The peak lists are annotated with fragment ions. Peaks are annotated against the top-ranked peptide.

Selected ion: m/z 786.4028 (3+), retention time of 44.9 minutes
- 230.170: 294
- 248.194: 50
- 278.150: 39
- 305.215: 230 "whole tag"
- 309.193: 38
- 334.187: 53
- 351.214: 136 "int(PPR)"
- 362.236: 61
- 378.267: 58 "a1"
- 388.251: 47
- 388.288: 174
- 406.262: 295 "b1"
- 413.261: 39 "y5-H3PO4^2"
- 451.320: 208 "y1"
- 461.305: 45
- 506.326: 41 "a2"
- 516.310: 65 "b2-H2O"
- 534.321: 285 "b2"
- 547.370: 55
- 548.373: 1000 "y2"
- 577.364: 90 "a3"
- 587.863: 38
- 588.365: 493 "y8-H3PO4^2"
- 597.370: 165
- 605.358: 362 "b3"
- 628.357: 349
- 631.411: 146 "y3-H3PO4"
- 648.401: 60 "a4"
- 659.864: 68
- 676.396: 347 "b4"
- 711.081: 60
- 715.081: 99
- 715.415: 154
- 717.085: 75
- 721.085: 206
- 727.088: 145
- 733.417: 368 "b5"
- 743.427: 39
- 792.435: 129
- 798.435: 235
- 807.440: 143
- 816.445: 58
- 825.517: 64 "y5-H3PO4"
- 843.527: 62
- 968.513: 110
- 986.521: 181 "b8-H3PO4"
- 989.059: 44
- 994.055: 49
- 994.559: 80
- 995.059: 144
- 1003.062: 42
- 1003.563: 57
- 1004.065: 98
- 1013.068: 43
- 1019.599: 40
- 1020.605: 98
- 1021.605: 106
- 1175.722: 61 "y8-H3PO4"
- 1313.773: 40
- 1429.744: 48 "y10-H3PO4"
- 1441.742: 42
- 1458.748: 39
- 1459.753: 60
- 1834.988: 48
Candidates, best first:
- (+304.21)-TQAAGPSS(+79.97)PPRPPT(+79.97)PK(+304.21): highly likely, 85%
- (+304.21)-TQAAGPS(+79.97)SPPRPPT(+79.97)PK(+304.21): less likely, 15%
The site of the modification is ambiguous.
PTMs: a TMTpro tag on the N-terminus, phosphorylation on S8, phosphorylation on T14 and a TMTpro tag on K16
Error: +1.1 ppm
Cleavages seen: 7 of 15
Protein's organism: Mus musculus

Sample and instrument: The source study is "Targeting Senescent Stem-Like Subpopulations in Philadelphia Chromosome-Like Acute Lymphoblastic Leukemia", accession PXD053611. The sample under study is from Mus musculus. Sample conditions: run type: fraction series; material: leukemia cells from xenograft; health: CRLF2-rearranged Ph-like B-cell acute lymphoblastic leukemia; treatment: ruxolitinib in vivo; extract: TiO2 phosphopeptide enrichment; mixed channels: ruxolitinib 0, 3, 7, 28, 56 days in two xenograft models; fraction: 11. Enzyme: trypsin. Acquired on Q Exactive HF with HCD.